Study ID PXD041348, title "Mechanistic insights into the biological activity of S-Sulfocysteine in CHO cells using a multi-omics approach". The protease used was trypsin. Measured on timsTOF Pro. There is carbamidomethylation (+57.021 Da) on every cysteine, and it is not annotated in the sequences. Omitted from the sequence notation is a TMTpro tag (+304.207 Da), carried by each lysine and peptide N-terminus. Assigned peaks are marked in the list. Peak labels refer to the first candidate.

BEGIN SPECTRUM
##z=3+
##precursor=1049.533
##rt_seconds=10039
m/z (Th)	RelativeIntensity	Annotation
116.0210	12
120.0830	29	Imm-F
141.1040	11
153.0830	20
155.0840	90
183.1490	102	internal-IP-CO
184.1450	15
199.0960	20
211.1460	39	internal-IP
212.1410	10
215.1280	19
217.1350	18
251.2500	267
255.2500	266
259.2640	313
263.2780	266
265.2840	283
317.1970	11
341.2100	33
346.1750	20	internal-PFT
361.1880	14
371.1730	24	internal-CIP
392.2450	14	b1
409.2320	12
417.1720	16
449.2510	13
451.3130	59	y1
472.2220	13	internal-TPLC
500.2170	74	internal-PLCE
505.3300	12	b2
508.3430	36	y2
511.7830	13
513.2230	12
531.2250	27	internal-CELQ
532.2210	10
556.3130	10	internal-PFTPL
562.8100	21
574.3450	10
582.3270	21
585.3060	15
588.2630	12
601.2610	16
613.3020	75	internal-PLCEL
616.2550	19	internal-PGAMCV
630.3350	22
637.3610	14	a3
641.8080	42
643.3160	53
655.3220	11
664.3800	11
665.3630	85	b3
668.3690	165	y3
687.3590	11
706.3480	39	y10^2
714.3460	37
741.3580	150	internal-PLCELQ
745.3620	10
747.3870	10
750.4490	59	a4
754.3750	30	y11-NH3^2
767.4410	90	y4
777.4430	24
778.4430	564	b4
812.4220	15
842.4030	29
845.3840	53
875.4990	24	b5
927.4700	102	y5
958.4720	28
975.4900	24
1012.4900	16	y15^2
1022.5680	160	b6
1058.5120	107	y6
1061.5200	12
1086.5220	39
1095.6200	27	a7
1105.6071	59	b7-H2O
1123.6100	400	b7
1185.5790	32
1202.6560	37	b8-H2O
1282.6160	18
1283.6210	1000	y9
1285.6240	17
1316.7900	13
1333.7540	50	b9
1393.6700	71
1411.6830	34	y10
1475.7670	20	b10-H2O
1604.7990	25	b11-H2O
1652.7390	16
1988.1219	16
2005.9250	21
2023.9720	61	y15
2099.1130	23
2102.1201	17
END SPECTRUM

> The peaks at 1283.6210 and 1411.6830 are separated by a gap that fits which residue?
The difference is 128.0620, which corresponds to glutamine (Q), residue mass 128.0586.

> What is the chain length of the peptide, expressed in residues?
22 residues.

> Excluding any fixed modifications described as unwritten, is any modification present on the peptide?
The answer is no.

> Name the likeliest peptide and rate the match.
SLCIPFTPLCELQPGAMCVCGK, 99%

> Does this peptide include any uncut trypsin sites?
None were missed.

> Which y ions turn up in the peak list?
y1, y2, y3, y4, y5, y6, y9, y10 and y15.

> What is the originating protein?
Bifunctional glutamate/proline--tRNA ligase (EPRS1, Q7SIA2), residues 1477 to 1498; number of other genes with the same peptide: 1.